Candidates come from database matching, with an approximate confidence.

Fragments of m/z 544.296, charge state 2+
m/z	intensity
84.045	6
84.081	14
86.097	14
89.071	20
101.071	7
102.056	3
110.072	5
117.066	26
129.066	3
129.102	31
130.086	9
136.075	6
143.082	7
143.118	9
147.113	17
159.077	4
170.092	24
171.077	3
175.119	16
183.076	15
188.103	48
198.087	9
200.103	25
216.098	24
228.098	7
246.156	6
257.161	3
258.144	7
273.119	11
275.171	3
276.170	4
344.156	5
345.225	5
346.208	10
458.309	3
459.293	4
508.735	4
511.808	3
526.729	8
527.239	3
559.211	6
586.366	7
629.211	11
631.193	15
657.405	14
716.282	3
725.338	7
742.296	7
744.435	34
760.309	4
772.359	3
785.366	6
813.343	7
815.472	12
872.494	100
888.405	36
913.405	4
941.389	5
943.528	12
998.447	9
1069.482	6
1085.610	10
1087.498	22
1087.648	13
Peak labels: 175.12 [y1+ +R], 246.16 [y2+ +A], 345.23 [y3+ +V], 458.31 [y4+ +L], 586.37 [y5+ +Q], 657.41 [y6+ +A], 744.44 [y7+ +S], 815.47 [y8+ +A], 872.49 [y9+ +G], 943.53 [y10+ +A], 216.10 [b2+ +[Carbamidomethyl]-SA], 273.12 [b3+ +G], 344.16 [b4+ +A], 198.09 [b2-H2O+], 117.07 [a1+], 188.10 [a2+], 129.07 [int(AG)], 159.08 [int(AS)], 200.10 [int(AQ)], 84.05 [immonium Q-NH3], 86.10 [immonium L/I], 101.07 [immonium Q]
Assignment: [Carbamidomethyl]-SAGASAQLVAR
Probability correct: 0.75
Next best: another sequence or form - 0.25

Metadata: The sample was obtained from Pseudomonas aeruginosa BWHPSA046. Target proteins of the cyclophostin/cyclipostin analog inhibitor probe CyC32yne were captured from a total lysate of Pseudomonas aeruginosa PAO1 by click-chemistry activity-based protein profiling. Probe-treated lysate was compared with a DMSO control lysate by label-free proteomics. Sample conditions: strain: PAO1; material: total cell lysate; extract: streptavidin enrichment of desthiobiotin-clicked proteins. Cleavage enzyme: trypsin. Spectrometer: Q Exactive Plus. Note that fragments of known charge are reported as if singly charged.